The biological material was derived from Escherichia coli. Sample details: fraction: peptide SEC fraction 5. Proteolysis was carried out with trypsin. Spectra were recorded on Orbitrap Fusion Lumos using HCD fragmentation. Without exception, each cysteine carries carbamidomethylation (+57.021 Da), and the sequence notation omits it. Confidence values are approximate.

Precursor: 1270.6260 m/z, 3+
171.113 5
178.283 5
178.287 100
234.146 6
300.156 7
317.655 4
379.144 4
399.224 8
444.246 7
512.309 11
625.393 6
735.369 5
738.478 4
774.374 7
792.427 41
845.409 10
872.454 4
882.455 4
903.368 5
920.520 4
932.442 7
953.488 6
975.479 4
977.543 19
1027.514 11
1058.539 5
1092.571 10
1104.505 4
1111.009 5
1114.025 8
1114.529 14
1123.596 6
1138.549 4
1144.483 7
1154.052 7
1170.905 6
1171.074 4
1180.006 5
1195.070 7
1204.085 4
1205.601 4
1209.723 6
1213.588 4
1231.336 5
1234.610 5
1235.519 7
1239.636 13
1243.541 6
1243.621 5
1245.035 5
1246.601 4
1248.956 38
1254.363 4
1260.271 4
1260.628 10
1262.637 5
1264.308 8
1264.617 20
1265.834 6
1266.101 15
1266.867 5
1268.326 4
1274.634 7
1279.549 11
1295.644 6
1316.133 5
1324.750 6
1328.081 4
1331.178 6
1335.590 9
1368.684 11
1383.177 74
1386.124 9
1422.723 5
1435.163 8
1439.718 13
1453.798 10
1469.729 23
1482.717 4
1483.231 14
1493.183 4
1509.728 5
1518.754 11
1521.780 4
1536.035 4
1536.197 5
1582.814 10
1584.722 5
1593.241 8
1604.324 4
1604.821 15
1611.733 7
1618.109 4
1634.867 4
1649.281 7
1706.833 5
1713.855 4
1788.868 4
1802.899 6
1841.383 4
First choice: AAIEEM[+15.9949]LASLPAEW[+31.9898]CNIDILVNNAGLALGMEPAHK - very low
Observed mass: 3808.856 Da
Peak annotations:
ion	m/z
b7	774.374
b8	845.409
y8	882.455
b9	932.442
y9	953.488
b10-18	1027.514
y11	1123.596
y22^2+	1234.610
parent-18^3+	1264.617
y25^2+	1383.177
y14	1422.723
y26^2+	1439.718
y27^2+	1483.231
y28^2+	1518.754
y15	1521.780
y16	1634.867